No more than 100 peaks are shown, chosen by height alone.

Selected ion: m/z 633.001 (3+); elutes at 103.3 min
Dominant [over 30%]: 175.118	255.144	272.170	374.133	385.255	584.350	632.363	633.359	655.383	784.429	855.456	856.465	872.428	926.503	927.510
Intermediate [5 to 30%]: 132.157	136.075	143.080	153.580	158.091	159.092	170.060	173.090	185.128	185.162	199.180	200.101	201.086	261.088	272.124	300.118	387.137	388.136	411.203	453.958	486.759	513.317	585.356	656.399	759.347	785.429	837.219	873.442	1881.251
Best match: QWLAMELVAAEAAQLPR
Confidence: very high
Formula: C85H137N23O24S; Matched intensity: 72%; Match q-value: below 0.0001; Protein's organism: Nitrospira moscoviensis
Assignments: 175.118 y1; 272.170 y2; 385.255 y3; 513.317 y4; 584.350 y5; 655.383 y6; 784.429 y7; 855.456 y8; 926.503 y9; 759.347 b6; 872.428 b7; 158.091 y1-NH3; 255.144 y2-NH3; 411.203 b3-NH3; 143.080 int. AA; 173.090 int. AE-CO; 185.128 int. LA; 200.101 int. AQ; 201.086 int. AE; 261.088 int. ME; 272.124 int. AAE; 159.092 immonium W; 585.356 y5 13C; 785.429 y7 13C; 856.465 y8 13C; 927.510 y9 13C

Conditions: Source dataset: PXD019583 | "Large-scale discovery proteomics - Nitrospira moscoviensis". The sample was prepared from Nitrospira moscoviensis. Recorded for this sample: run type: fraction series; strain: M-1; genome: NZ_CP011801.1; material: cells; medium: NOB mineral salts medium with nitrite; setting: membrane bioreactor, steady state; extract: soluble protein fraction, high pH reversed-phase fractionated; fraction: high pH fraction 6. Proteolytic enzyme: trypsin. The measurements were made on Q Exactive.